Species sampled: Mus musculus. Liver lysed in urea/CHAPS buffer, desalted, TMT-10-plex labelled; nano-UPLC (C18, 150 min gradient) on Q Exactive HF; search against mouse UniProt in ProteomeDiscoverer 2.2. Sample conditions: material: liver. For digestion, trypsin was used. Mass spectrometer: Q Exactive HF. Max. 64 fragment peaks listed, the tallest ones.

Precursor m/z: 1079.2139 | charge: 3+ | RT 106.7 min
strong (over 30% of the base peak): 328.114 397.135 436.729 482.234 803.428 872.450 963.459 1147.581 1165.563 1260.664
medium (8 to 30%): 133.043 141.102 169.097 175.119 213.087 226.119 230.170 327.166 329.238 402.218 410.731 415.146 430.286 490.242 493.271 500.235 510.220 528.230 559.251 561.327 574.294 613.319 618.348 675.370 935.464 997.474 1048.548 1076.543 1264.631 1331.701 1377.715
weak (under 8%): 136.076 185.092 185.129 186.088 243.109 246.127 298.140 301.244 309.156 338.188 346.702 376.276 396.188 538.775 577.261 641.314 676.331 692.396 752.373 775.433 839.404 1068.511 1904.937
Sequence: [+229.1629]-VTMGGQC[+57.0215]IALAPDDSLLVPAGTSYVWER (secure)
Modifications: a TMT 6/10/11-plex tag on the N-terminus and carbamidomethylation on C7
Precursor error: -1.8 ppm
Share of listed intensity explained: 72%
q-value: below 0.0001
Source protein: 3-hydroxyanthranilate 3,4-dioxygenase (Haao, Q78JT3)
Protein positions: 239-266
Protein's organism: Mus musculus
Matched peaks:
133.043 → immonium C(cam)
136.076 → immonium Y
141.102 → internal AP-CO
169.097 → internal AP
175.119 → y1
185.092 → internal PD-CO
185.129 → internal IA
186.088 → internal GQ
213.087 → internal PD
226.119 → internal PAG
230.170 → whole tag
243.109 → internal GGQ
301.244 → a1
327.166 → internal PAGT
328.114 → internal PDD
329.238 → b1
415.146 → internal PDDS
430.286 → b2
490.242 → y3
528.230 → internal PDDSL
561.327 → b3
577.261 → internal PAGTSY
618.348 → b4
641.314 → internal PDDSLL
675.370 → b5
752.373 → y5
775.433 → a6
803.428 → b6
839.404 → y6
935.464 → a7
963.459 → b7
997.474 → y8
1048.548 → a8
1068.511 → y9
1076.543 → b8
1147.581 → b9
1165.563 → y10
1260.664 → b10
1264.631 → y11
1331.701 → b11
1377.715 → y12
1904.937 → y17